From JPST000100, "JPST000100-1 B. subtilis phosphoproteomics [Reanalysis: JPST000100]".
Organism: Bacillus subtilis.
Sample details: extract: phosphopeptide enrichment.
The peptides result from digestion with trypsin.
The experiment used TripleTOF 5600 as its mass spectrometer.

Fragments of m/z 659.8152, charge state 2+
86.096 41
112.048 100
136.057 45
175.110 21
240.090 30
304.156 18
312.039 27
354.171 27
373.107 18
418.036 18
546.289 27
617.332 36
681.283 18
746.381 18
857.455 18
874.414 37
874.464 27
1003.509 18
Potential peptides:
1) LSDEQEAEIER [very high]
Mods: none
Theoretical neutral mass: 1317.6048 Da
Precursor error: +8.3 ppm
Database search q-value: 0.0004
From protein: Phosphoglucosamine mutase (glmM, O34824)
Order taken from the database: L1-E4, E8-I9, E10-R11
Fragment matches: 86.096 imm. L/I, 304.156 y2, 546.289 y4, 617.332 y5, 746.381 y6, 874.414 y7